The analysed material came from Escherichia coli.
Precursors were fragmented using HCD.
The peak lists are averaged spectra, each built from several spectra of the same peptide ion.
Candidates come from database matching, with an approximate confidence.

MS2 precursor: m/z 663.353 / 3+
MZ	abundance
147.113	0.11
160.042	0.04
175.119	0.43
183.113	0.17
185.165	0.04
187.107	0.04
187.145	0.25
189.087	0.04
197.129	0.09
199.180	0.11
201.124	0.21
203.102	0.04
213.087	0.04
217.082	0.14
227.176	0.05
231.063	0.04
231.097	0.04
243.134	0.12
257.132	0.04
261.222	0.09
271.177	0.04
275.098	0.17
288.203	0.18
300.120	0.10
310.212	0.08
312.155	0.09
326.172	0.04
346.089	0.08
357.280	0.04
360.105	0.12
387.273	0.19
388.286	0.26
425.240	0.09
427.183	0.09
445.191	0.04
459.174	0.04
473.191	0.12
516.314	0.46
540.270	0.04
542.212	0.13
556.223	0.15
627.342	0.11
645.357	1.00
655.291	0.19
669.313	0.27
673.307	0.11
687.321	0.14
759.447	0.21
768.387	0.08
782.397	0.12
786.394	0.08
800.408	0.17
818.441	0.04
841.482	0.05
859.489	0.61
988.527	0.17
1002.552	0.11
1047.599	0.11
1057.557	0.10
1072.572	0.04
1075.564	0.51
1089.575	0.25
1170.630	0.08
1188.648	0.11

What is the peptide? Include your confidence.
ID[+14.0157]DDLTLLSETLEEVLR
Est. probability: 85%
Close rivals: IDD[+14.0157]DLTLLSETLEEVLR (5%); IDDD[+14.0157]LTLLSETLEEVLR (5%)

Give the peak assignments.
| m/z | ion |
|---|---|
| 645.357 | y5 |
| 859.489 | y7 |
| 1075.564 | y9 |
| 516.314 | y4 |
| 175.119 | y1 |
| 669.313 | b6-H2O |
| 201.124 | LS internal |
| 387.273 | y3 |
| 288.203 | y2 |
| 183.113 | LS-H2O internal |
| 988.527 | y8 |
| 800.408 | b7 |
| 687.321 | b6 |
| 217.082 | SE internal |
| 243.134 | b2 |
| 782.397 | b7-H2O |
| 473.191 | b4 |
| 360.105 | D[+14.0157]DD internal |
| 199.180 | LL-CO internal |
| 627.342 | y5-H2O |
| 1188.648 | y10 |
| 1057.557 | y9-H2O |
| 1170.630 | y10-H2O |
| 841.482 | y7-H2O |
| 227.176 | LL internal |
| 213.087 | ET-H2O internal |
| 189.087 | SE-CO internal |
| 231.063 | DD internal |
| 231.097 | ET internal |
| 203.102 | ET-CO internal |
| 445.191 | a4 |
| 271.177 | y2-NH3 |

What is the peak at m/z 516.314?
The identity of the m/z 516.314 peak is y4: the last 4 residues (EVLR), charge 1+.

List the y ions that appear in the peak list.
y1, y2, y3, y4, y5, y7, y8, y9 and y10.

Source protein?
Protein ElaB (elaB, P0AEH5), residues 10 to 26.